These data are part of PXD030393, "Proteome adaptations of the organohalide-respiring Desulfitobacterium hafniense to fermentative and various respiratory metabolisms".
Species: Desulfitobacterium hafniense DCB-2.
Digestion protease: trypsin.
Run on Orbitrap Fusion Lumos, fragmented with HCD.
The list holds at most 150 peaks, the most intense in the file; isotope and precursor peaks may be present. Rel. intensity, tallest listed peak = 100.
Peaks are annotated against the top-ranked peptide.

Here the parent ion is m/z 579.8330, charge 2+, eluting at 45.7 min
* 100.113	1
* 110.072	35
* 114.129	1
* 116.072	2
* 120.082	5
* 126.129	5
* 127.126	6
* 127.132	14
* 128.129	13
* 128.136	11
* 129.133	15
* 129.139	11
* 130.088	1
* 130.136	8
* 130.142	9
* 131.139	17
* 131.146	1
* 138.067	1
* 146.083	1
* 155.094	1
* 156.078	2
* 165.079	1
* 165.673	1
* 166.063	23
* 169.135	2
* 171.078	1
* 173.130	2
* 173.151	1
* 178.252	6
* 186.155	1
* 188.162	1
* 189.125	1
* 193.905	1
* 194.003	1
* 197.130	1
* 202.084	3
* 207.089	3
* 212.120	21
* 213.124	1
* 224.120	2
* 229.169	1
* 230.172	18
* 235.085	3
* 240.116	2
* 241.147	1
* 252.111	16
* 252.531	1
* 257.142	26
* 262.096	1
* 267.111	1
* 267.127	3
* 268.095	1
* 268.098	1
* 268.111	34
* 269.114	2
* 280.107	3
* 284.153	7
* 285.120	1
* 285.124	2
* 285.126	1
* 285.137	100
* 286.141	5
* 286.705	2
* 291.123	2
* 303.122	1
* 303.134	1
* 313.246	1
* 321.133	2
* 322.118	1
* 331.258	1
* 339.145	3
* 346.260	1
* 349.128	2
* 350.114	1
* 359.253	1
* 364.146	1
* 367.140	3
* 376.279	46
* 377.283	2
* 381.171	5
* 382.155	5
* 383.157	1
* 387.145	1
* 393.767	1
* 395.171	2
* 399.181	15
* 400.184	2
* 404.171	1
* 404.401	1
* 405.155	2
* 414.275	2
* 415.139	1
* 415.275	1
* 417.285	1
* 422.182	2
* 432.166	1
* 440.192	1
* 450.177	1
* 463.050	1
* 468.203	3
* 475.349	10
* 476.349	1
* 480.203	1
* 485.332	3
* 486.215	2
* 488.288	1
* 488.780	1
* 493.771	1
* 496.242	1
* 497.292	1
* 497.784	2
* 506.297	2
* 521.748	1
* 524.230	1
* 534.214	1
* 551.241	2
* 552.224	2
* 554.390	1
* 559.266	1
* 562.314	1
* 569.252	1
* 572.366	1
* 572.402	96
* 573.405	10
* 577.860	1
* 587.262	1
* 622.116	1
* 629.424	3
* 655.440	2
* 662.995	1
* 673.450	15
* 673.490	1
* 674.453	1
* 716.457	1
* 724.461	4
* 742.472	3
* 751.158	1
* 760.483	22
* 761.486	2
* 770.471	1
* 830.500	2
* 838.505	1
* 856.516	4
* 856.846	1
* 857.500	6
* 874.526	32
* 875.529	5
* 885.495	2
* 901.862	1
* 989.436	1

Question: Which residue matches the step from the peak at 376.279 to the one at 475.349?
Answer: That is a gap of 99.070, so it matches valine (V) (residue mass 99.068).

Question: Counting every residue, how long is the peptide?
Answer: Length: 8 residues.

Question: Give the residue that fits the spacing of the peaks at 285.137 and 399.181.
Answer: The gap is 114.044, which matches asparagine (N), residue mass 114.043.

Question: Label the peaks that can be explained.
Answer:
376.279	y1 +K(tmt)
475.349	y2 +V
572.402	y3 +P
673.450	y4 +T
760.483	y5 +S
874.526	y6 +N
506.297	y7²⁺ +H
285.137	b2 +FH
399.181	b3 +N
486.215	b4 +S
587.262	b5 +T
359.253	y1-NH3
554.390	y3-H2O
655.440	y4-H2O
742.472	y5-H2O
856.516	y6-H2O
857.500	y6-NH3
497.292	y7-H2O²⁺
497.784	y7-NH3²⁺
267.127	b2-H2O
381.171	b3-H2O
382.155	b3-NH3
468.203	b4-H2O
569.252	b5-H2O
285.126	b5-H2O²⁺
257.142	a2
559.266	a5
169.135	internal PV-CO
197.130	internal PV
202.084	internal NS
252.111	internal HN
285.120	internal NST-H2O
286.141	internal STP
303.134	internal NST
321.133	internal HNS-H2O
339.145	internal HNS
400.184	internal NSTP
440.192	internal HNST
110.072	imm. H
120.082	imm. F
230.172	tag ion
126.129	reporter ion
127.126	reporter ion
127.132	reporter ion
128.129	reporter ion
128.136	reporter ion
129.133	reporter ion
129.139	reporter ion
130.136	reporter ion
130.142	reporter ion
131.139	reporter ion
131.146	reporter ion
377.283	y1 isotope
383.157	b3-NH3 isotope
476.349	y2 isotope
573.405	y3 isotope
674.453	y4 isotope
761.486	y5 isotope
875.529	y6 isotope

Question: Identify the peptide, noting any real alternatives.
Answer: FHNSTPVK(tmt)
Confidence in the match: firm
Lower-ranked matches: none

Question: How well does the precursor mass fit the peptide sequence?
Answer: Against the calculated m/z of 579.8271, the error is +10.2 ppm.